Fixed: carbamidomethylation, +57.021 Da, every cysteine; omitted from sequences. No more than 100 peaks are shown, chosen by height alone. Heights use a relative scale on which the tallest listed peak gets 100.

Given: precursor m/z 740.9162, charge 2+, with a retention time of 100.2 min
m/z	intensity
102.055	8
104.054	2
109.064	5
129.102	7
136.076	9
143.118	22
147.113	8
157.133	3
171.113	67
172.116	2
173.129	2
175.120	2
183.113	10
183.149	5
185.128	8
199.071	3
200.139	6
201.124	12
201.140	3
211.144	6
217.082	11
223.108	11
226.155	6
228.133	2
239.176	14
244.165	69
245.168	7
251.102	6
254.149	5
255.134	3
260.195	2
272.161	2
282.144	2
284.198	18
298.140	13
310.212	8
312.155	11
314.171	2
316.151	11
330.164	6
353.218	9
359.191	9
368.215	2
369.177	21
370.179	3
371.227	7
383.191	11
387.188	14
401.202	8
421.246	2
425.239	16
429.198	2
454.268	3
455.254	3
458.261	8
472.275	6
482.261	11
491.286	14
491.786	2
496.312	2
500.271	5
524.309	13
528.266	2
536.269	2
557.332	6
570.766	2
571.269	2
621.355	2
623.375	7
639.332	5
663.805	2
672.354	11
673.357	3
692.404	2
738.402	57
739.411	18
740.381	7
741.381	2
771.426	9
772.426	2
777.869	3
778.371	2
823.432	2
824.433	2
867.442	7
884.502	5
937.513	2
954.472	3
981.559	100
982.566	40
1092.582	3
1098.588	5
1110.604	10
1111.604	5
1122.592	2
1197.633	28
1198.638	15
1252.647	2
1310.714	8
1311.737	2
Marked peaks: 147.113 y1, 244.165 y2, 359.191 y3, 458.261 y4, 557.332 y5, 672.354 y6, 771.426 y7, 884.502 y8, 981.559 y9, 491.286 y9++, 1110.604 y10, 1197.633 y11, 1310.714 y12, 171.113 b2, 284.198 b3, 371.227 b4, 500.271 b5, 129.102 y1-H2O, 226.155 y2-H2O, 1092.582 y10-H2O, 353.218 b4-H2O, 482.261 b5-H2O, 692.404 b7-H2O, 143.118 a2, 472.275 a5, 157.133 int. AL-CO, 173.129 int. LS-CO, 183.113 int. LS-H2O, 183.149 int. PL-CO, 185.128 int. AL, 199.071 int. SE-H2O, 201.124 int. LS, 211.144 int. PL, 217.082 int. SE, 254.149 int. ALS-H2O, 272.161 int. ALS, 310.212 int. PLV, 312.155 int. VDP, 314.171 int. VDV, 330.164 int. LSE, 401.202 int. ALSE, 425.239 int. PLVD, 429.198 int. DVVD, 524.309 int. PLVDV, 623.375 int. PLVDVV, 102.055 immonium E, 172.116 b2 isotope, 245.168 y2 isotope, 491.786 y9++ isotope, 673.357 y6 isotope, 772.426 y7 isotope, 982.566 y9 isotope, 1111.604 y10 isotope, 1198.638 y11 isotope
ID: VALSEPLVDVVDPK (prob. 0.99)
Modifications: none
Formula: C67H113N15O22
Monoisotopic mass: 1479.8185 Da
Bonds covered: 12 of 13
Source protein: type I protein arginine methyltransferase (NEMVEDRAFT_v1g179399, A7RLI7)
Protein positions: 239-252
Organism: Nematostella vectensis
Precursor neutral mass: 1479.818 Da

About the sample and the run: Organism(s): Nematostella vectensis. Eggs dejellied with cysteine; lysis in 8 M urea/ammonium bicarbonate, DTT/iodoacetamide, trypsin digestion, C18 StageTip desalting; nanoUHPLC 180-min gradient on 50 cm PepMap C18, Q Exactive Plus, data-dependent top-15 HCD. The peptides come from proteins digested with trypsin. The fragmentation method was HCD.